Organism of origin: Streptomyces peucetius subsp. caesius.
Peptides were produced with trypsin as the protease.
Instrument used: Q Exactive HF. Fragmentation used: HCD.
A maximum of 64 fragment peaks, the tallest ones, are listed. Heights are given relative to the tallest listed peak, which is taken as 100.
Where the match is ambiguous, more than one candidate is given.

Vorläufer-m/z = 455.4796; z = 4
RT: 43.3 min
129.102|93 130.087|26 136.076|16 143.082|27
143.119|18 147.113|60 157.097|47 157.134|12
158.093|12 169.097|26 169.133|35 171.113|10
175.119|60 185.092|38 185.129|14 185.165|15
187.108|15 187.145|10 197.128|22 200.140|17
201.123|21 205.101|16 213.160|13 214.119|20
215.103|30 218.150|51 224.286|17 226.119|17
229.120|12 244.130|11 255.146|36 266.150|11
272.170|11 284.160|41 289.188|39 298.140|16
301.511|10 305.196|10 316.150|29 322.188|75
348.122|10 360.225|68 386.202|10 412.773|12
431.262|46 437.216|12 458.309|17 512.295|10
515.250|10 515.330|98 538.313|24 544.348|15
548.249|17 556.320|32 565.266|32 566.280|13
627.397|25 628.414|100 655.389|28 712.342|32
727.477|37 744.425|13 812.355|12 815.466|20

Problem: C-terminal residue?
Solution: Lysine, K.

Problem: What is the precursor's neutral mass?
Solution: The expression (m/z − 1.00728) × 4 evaluates to 1817.889 Da.

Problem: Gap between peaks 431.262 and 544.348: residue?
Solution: A residue mass of 113.084, that of leucine or isoleucine (L/I), matches the observed gap of 113.086.

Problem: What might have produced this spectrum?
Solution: VDTMDGAADKAAELAAAAK, probability 0.99

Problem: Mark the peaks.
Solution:
y1	147.113
y2	218.150
y3	289.188
y4	360.225
y5	431.262
y6	544.348
y8	744.425
y9	815.466
b2	215.103
b3	316.150
y1-H2O	129.102
y1-NH3	130.087
y2-H2O	200.140
y2-NH3	201.123
b3-H2O	298.140
a2	187.108
internal AAA	214.119
internal DTM	348.122
internal AADK	386.202

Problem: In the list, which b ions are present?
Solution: b2 and b3.